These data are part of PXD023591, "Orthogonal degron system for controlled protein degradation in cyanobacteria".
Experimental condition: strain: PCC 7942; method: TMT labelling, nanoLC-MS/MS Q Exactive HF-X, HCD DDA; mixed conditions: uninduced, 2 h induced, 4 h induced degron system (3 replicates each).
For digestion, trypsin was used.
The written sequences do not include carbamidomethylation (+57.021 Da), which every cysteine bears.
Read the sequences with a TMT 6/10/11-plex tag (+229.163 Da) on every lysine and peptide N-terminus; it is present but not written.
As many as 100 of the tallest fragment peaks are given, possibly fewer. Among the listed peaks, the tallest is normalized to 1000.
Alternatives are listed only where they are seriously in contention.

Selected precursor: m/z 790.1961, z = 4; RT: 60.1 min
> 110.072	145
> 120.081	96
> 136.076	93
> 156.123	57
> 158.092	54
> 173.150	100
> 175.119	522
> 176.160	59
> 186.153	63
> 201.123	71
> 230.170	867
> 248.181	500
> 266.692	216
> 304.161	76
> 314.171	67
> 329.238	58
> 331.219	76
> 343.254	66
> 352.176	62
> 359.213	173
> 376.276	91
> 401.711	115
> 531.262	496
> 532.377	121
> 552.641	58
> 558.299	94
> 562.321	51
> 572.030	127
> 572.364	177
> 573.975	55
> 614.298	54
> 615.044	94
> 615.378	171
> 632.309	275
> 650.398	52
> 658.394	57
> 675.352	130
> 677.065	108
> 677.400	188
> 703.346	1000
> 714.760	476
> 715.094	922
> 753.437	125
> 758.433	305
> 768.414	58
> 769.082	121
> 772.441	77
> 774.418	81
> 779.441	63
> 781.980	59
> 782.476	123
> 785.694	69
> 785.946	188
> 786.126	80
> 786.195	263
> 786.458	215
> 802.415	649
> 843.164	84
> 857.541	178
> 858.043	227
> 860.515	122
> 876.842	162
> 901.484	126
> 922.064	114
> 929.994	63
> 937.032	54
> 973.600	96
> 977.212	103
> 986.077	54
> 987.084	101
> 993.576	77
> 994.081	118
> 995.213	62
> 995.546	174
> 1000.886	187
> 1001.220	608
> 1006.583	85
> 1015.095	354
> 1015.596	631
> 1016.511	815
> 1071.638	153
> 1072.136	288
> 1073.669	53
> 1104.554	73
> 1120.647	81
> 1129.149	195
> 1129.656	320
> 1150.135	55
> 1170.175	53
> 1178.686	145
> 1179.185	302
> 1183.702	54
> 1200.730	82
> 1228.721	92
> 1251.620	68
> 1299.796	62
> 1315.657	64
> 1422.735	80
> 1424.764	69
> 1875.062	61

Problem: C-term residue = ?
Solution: Residue: arginine (R).

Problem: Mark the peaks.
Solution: y1 at 175.119 | y2 at 532.377 | y2++ at 266.692 | y5 at 860.515 | y6 at 973.600 | y8 at 1200.730 | y9 at 1299.796 | y9++ at 650.398 | y11++ at 857.541 | y11+++ at 572.030 | y12++ at 922.064 | y12+++ at 615.044 | y14++ at 1015.095 | y14+++ at 677.065 | y15++ at 1071.638 | y15+++ at 714.760 | y16++ at 1129.149 | y17++ at 1178.686 | y17+++ at 786.126 | b1 at 359.213 | b3 at 531.262 | b4 at 632.309 | b5 at 703.346 | b6 at 802.415 | b7 at 901.484 | b8 at 1016.511 | b11 at 1315.657 | b14++ at 929.994 | y1-NH3 at 158.092 | y8-NH3 at 1183.702 | y14-NH3++ at 1006.583 | y16-NH3++ at 1120.647 | y17-NH3++ at 1170.175 | b4-H2O at 614.298 | a5 at 675.352 | a6 at 774.418 | p-H2O++++ at 785.694 | p-NH3++++ at 785.946 | int. VVD at 314.171 | whole tag at 230.170 | y11+++ isotope at 572.364 | y12+++ isotope at 615.378 | y14+++ isotope at 677.400 | y15+++ isotope at 715.094 | p-NH3++++ isotope at 786.195 | y17+++ isotope at 786.458 | y11++ isotope at 858.043 | y14++ isotope at 1015.596 | y15++ isotope at 1072.136 | y16++ isotope at 1129.656 | y17++ isotope at 1179.185

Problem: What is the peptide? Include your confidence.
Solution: EGDTAVVDIGEEGKVQVLAQEKR (0.99)

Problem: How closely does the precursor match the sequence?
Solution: The m/z should be 790.1972 in theory, so the error is -1.5 ppm.

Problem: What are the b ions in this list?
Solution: b1, b3, b4, b5, b6, b7, b8, b11 and b14.

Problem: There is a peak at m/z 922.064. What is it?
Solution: What appears at m/z 922.064 is y12++, namely the last 12 residues (EGKVQVLAQEKR), charge 2+.